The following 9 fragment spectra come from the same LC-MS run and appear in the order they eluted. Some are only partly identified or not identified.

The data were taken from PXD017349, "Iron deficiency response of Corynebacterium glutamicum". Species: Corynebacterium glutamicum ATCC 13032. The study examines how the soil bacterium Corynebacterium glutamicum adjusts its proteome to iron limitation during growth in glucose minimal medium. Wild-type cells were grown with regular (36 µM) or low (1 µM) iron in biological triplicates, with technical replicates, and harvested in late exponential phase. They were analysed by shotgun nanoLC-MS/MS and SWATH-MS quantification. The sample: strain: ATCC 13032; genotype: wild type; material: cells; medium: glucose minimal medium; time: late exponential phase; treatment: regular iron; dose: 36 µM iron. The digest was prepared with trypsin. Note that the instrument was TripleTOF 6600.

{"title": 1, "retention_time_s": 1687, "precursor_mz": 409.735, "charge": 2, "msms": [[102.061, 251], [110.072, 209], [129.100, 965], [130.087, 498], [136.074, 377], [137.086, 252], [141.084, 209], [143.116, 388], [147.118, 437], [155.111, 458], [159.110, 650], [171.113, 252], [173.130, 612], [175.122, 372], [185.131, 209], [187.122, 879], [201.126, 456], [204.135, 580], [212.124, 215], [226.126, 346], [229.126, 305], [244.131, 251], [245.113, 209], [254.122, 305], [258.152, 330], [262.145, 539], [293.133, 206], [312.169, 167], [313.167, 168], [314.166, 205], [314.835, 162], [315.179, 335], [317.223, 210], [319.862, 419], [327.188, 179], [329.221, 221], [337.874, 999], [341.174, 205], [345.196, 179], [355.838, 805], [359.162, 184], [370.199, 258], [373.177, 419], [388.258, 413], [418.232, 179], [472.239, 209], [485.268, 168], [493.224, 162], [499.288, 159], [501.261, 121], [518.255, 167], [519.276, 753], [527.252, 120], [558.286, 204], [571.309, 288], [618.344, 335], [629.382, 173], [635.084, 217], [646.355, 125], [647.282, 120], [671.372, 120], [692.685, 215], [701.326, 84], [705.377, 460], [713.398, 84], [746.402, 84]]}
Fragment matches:
* 519.276 = y5
* 618.344 = y6 +V
* 705.377 = y7 +S
* 201.126 = b2 +LS
* 129.100 = y1-H2O
* 130.087 = y1-NH3
* 244.131 = y2-H2O
* 245.113 = y2-NH3
* 501.261 = y5-H2O
* 173.130 = a2
Shortlist:
#1 LSVSGIDK	very high
Modifications: none; Calculated monoisotopic mass: 817.4545 Da; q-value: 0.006; Order not shown by the fragments: S4-K8

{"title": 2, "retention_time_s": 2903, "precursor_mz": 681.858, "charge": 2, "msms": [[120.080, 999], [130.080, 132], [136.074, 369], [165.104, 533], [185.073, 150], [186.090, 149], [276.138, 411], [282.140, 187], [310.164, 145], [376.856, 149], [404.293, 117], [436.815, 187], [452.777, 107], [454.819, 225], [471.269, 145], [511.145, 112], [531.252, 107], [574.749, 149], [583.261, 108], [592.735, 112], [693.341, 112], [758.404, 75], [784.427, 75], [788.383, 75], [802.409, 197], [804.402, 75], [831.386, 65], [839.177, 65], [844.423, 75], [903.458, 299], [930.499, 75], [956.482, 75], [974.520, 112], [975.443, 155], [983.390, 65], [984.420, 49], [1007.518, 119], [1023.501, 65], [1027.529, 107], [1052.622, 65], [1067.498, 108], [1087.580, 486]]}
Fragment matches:
* 802.409 = y7
* 903.458 = y8 +T
* 1087.580 = y10 +LA
* 276.138 = b2 +FQ
* 956.482 = y9-H2O
* 120.080 = immonium F
Shortlist:
#1 FQLATGQLTNNR	high
Modifications: none; Calculated monoisotopic mass: 1361.7052 Da; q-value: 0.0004; Order not shown by the fragments: F1-Q2, L3-A4, G6-R12

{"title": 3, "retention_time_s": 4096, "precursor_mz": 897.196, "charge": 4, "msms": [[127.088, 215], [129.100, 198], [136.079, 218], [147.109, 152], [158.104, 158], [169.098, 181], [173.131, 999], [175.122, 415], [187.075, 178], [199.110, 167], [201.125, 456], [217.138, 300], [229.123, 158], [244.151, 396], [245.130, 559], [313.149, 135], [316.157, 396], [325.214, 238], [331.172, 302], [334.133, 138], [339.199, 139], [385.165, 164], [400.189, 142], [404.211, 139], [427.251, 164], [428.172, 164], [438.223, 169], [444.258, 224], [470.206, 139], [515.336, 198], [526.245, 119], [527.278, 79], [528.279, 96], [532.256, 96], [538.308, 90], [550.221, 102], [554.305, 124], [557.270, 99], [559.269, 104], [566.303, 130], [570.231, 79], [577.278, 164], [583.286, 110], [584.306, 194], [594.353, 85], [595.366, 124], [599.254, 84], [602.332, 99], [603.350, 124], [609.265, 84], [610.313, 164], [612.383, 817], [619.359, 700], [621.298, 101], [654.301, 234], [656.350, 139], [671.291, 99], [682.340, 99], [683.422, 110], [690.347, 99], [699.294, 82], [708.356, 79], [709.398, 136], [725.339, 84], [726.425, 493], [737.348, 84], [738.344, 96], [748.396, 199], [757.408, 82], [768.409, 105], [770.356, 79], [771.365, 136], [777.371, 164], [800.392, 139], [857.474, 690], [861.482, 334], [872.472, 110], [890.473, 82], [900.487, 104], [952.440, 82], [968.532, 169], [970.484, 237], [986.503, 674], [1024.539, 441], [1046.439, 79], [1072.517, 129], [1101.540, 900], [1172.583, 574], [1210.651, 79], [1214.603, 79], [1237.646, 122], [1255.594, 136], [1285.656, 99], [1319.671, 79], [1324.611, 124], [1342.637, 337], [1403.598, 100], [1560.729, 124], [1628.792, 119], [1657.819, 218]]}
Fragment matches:
* 175.122 = y1 +R
* 619.359 = y5
* 748.396 = y6 +E
* 861.482 = y7 +I
* 1024.539 = y8 +Y
* 526.245 = b5
* 654.301 = b7 +GA
* 890.473 = b18^2
* 800.392 = b24^3
* 602.332 = y5-NH3
* 136.079 = immonium Y
Shortlist:
#1 IGPEEGAQTLTGGKVNKVDGM[Oxidation]ENGYYIEPTVFR	high
Modifications: oxidation on M21; Calculated monoisotopic mass: 3584.7457 Da; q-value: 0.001; Order not shown by the fragments: I1-E5, G6-A7, Q8-V18, D19-G24, P29-F32
Looks chimeric with: SLDAGSDKPVPFASM[Oxidation]ADEMNPALGVR (3+), giving y6 612.383, y7 726.425, b10 970.484, y9 986.503, b12 1214.603

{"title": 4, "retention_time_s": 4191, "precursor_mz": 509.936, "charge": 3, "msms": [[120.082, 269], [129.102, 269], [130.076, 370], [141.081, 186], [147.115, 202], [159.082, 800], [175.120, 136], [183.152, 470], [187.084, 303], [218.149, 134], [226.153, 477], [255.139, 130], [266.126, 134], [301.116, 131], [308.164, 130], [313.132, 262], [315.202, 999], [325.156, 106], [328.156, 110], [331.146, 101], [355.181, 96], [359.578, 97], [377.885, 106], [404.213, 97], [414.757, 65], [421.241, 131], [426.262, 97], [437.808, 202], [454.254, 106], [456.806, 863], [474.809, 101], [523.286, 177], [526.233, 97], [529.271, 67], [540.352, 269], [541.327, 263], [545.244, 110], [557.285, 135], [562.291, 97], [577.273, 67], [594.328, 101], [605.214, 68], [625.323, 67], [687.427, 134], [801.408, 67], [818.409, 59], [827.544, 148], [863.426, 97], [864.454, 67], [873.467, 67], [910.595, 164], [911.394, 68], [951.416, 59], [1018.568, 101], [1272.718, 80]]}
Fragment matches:
* 147.115 = y1 +K
* 218.149 = y2 +A
* 315.202 = y3 +P
* 540.352 = y5 +PK
* 687.427 = y6 +F
* 301.116 = b3 +DAN
* 129.102 = y1-H2O
* 120.082 = immonium F
Shortlist:
#1 DANPIGSWFPKPAK	high
Modifications: none; Calculated monoisotopic mass: 1526.7882 Da; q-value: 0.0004; Order not shown by the fragments: D1-N3, P4-W8, P10-K11

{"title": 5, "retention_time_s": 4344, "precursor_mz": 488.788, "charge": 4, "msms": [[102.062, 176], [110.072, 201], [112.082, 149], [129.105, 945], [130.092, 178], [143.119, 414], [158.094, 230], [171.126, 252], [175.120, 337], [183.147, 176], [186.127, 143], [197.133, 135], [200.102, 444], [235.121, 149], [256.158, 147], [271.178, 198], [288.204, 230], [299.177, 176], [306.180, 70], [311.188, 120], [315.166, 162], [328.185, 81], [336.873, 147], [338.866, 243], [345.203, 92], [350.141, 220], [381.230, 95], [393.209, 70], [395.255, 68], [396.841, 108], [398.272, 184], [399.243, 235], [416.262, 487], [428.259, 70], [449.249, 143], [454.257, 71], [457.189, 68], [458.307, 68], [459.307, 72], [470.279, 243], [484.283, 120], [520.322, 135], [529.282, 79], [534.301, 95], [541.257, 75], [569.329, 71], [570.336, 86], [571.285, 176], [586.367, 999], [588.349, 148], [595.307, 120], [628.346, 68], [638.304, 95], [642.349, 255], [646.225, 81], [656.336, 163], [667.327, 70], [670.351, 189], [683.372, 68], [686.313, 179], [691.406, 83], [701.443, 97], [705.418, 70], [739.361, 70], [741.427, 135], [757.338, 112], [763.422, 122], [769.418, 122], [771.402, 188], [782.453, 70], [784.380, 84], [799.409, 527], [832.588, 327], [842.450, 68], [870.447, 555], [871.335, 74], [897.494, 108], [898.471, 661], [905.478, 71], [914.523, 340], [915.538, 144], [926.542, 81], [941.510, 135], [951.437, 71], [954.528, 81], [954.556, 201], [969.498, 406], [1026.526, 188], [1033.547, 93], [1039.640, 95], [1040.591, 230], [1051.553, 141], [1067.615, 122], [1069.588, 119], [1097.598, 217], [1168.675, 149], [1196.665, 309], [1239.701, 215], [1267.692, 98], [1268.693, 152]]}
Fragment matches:
* 175.120 = y1 +R
* 288.204 = y2 +I
* 416.262 = y3 +Q
* 586.367 = y5 +VA
* 398.272 = b4
* 954.528 = b9
* 1067.615 = b10 +I
* 1196.665 = b11 +E
* 1267.692 = b12 +A
* 158.094 = y1-NH3
* 271.178 = y2-NH3
* 470.279 = y4-NH3
* 769.418 = y14-NH3^2
* 143.119 = a2
* 926.542 = a9
* 1168.675 = a11
* 1239.701 = a12
* 484.283 = precursor-H2O^4
* 328.185 = int. VID
* 1268.693 = b12 iso1
Shortlist:
#1 GLKVIDRDGIEAVVAQIR	very high
Modifications: none; Calculated monoisotopic mass: 1951.1215 Da; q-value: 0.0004; Order not shown by the fragments: G1-V4, I5-G9, V14-A15

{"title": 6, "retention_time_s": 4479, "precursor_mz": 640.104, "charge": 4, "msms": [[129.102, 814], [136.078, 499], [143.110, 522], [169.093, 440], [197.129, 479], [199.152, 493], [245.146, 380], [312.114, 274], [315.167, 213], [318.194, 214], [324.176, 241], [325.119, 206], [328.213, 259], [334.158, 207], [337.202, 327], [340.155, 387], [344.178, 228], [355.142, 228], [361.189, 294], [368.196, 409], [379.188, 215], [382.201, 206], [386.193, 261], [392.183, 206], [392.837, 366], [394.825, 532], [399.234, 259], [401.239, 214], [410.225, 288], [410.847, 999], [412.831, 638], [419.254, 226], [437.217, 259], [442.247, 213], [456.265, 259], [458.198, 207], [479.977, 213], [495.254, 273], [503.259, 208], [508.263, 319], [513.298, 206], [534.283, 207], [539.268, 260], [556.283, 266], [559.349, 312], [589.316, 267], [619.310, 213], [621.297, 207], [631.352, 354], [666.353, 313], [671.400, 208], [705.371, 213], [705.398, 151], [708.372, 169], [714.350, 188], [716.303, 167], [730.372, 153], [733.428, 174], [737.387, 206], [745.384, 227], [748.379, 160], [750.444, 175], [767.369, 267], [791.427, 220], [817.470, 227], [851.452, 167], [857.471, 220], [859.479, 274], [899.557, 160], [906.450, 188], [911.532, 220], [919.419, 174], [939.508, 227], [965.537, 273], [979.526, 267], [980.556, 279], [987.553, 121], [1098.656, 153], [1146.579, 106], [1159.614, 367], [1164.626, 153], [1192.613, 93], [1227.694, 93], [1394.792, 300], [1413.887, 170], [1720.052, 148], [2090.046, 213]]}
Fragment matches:
* 559.349 = y5
* 899.557 = y8 +NLL
* 1098.656 = y11 +AGA
* 1227.694 = y12 +E
* 1164.626 = y23^2
* 730.372 = b14^2
* 129.102 = y1-H2O
* 328.213 = y6-NH3^2
* 136.078 = immonium Y
Shortlist:
#1 KTGPVNTYGLGEIEAGANLLNVAKK	low

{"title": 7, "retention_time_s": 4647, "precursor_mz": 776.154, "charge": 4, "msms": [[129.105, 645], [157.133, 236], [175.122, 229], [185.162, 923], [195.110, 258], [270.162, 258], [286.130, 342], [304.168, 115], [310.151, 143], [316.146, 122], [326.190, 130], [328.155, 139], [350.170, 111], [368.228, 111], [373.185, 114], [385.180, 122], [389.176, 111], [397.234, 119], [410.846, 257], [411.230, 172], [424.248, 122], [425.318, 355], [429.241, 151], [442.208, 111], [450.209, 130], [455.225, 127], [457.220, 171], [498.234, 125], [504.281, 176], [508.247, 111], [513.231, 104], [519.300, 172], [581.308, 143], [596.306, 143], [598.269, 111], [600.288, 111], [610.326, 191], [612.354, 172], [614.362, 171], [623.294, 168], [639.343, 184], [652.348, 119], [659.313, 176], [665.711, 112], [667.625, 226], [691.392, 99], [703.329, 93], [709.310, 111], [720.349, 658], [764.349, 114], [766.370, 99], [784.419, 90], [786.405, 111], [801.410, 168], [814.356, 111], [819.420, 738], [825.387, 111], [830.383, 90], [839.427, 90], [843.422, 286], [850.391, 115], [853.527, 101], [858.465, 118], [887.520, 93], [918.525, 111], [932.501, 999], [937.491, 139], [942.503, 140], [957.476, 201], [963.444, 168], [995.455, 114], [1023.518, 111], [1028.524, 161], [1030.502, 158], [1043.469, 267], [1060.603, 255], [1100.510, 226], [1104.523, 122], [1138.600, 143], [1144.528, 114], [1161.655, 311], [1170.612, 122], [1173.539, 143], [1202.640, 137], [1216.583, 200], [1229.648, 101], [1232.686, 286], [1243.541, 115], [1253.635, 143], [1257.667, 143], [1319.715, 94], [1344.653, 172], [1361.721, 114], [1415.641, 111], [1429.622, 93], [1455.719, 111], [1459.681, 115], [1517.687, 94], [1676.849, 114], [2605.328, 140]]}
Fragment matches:
* 175.122 = y1 +R
* 504.281 = y4 +SLE
* 720.349 = y6 +SE
* 819.420 = y7 +V
* 932.501 = y8 +L
* 1060.603 = y9 +K
* 1161.655 = y10 +T
* 1232.686 = y11 +A
* 1361.721 = y12 +E
* 1676.849 = y15 +DEA
* 703.329 = y6-NH3
* 801.410 = y7-H2O
* 1455.719 = b28-NH3^2
* 185.162 = a2
* 457.220 = int. DRNA
Shortlist:
#1 VLIDGSLGTIDRNADEAEATKLVSESLER	high
Modifications: none; Calculated monoisotopic mass: 3100.5888 Da; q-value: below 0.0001; Order not shown by the fragments: V1-A14, D15-A17, S24-E25, S26-E28

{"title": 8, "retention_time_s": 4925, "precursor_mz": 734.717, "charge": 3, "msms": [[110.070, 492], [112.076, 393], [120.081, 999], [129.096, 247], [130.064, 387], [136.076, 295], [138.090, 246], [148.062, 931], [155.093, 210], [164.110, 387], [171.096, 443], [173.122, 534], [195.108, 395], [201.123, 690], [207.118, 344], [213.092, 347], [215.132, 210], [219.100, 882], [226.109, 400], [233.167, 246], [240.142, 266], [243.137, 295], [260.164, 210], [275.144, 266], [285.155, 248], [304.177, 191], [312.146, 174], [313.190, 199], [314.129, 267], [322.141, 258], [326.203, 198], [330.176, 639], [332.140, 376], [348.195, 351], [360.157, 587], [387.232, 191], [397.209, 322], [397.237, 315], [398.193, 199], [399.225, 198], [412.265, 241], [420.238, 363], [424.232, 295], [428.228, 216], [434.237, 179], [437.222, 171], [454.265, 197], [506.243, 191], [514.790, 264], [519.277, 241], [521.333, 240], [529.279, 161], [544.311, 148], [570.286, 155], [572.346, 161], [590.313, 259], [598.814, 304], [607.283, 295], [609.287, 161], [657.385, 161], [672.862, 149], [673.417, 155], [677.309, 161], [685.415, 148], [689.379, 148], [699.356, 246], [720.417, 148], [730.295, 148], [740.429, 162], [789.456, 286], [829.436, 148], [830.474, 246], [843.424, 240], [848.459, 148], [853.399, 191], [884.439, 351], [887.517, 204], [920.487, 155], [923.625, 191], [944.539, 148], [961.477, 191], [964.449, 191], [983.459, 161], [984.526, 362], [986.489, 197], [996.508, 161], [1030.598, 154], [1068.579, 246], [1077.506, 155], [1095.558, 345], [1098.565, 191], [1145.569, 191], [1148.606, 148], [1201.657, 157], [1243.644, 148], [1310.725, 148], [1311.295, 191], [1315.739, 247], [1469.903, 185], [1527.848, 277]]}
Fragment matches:
* 148.062 = y1 +E
* 219.100 = y2 +A
* 201.123 = b2 +LS
* 348.195 = b3 +F
* 590.313 = b5 +IE
* 424.232 = b7^2 +KE
* 984.526 = b8 +H
* 598.814 = b10^2 +PD
* 330.176 = b3-H2O
* 829.436 = b7-H2O
* 360.157 = int. PDF
* 110.070 = immonium H
* 120.081 = immonium F
Shortlist:
#1 LSFIEKEHPDFVLESLVAE	high
Modifications: none; Calculated monoisotopic mass: 2201.1256 Da; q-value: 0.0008; Order not shown by the fragments: L1-S2, I4-E5, K6-E7, P9-D10, F11-V17

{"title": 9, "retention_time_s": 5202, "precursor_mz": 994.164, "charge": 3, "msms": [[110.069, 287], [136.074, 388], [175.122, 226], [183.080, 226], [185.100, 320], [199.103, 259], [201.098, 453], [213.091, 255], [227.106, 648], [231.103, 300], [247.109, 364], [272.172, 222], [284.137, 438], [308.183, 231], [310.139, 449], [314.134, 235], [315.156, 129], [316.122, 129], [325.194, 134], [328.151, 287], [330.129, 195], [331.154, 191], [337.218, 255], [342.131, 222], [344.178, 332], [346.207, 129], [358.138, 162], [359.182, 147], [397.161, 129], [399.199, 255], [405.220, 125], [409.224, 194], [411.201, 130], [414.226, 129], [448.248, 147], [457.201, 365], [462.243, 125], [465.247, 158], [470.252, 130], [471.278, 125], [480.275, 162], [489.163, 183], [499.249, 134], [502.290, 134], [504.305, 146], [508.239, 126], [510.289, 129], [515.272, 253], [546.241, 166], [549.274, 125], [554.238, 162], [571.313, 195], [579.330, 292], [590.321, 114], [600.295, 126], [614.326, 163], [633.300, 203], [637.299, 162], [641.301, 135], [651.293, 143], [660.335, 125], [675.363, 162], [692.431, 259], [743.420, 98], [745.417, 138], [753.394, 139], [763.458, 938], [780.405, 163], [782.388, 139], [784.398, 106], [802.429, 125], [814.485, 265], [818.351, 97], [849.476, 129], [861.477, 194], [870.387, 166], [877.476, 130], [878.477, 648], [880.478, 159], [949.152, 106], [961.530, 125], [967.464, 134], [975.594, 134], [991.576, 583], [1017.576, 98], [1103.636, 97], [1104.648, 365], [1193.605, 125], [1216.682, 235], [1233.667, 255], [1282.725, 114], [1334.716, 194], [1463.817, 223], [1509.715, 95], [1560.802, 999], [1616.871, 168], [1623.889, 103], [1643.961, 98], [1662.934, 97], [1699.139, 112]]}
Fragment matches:
* 175.122 = y1 +R
* 272.172 = y2 +P
* 409.224 = y3 +H
* 480.275 = y4 +A
* 579.330 = y5 +V
* 692.431 = y6 +I
* 763.458 = y7 +A
* 878.477 = y8 +D
* 991.576 = y9 +I
* 1104.648 = y10 +L
* 1334.716 = y12 +TE
* 330.129 = b3 +EAE
* 1216.682 = y11-NH3
* 818.351 = b7-H2O
* 310.139 = int. PET-H2O
* 314.134 = int. SPE
* 328.151 = int. PET
* 110.069 = immonium H
* 136.074 = immonium Y
Shortlist:
#1 EAEYTELGLSPETPETELIDAIVAHPR	high
Modifications: none; Calculated monoisotopic mass: 2979.4713 Da; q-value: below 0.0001; Order not shown by the fragments: E1-E3, Y4-E15, T16-E17